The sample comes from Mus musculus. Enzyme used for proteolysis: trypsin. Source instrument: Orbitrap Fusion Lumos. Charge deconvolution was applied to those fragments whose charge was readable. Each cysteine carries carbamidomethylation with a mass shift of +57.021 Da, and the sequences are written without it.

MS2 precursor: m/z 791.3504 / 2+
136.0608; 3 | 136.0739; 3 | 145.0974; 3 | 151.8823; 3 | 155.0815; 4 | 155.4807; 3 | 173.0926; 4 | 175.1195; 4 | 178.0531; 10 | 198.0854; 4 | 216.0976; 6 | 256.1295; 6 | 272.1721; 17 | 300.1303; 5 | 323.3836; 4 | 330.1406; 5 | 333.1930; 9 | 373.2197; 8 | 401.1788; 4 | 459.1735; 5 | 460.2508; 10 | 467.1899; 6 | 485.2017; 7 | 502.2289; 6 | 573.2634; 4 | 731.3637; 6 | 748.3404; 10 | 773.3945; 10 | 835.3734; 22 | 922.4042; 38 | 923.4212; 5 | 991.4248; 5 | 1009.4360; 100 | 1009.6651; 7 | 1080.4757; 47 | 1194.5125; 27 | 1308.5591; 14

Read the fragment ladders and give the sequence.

The precursor, m/z 791.3504 with charge state 2+, has neutral mass 1580.686 Da.

y series (read from the C-terminus; start 19.018, water plus a proton):
y1 175.1195: +156.1017 = R
y2 272.1721: +97.0526 = P
y3 373.2197: +101.0476 = T
y4 460.2508: +87.0311 = S
y6 748.3404: +288.0896 = a gap that may be C(+57.02) + Q (this step gives no order)
y7 835.3734: +87.0330 = S
y8 922.4042: +87.0308 = S
y9 1009.4360: +87.0318 = S
y10 1080.4757: +71.0397 = A
y11 1194.5125: +114.0368 = N
y12 1308.5591: +114.0466 = N
Final y -> MH+: 273.13 = a gap that may be C(+57.02) + L/I (this step gives no order)

b fragments, read from the N-terminus, starting with one proton (1.007):
b2 173.0926: +172.0853 = a gap that may be A + T (this step gives no order)
b? 502.2289: +329.1363 = a gap that this step does not resolve
b? 573.2634: +71.0345 = A

Between the cleavages of b 173.0926 and y 1308.5591, by the precursor mass: 101.05 = T

Together the steps give {172.0853}TNNASSS{288.0896}STPR, with each open stretch written as its mass.

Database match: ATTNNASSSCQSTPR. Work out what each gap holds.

The gap of 172.0853 is AT, calculated 172.085.
The gap of 288.0896 is C[Carbamidomethyl]Q, calculated 288.089.
The whole peptide comes to 1580.685 Da, against 1580.686 measured.

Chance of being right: 99%
Ions assigned: a2 (145.0974); b2-H2O (155.0815); b2 (173.0926); y1 (175.1195); TN-H2O internal (198.0854); TN internal (216.0976); b3-H2O (256.1295); y2 (272.1721); NNA internal (300.1303); TNN internal (330.1406); y3 (373.2197); TNNA internal (401.1788); y4 (460.2508); b5-NH3 (485.2017); b5 (502.2289); b6 (573.2634); y6 (748.3404); y7 (835.3734); y8 (922.4042); y9-H2O (991.4248); y9 (1009.4360); y10 (1080.4757); y11 (1194.5125); y12 (1308.5591)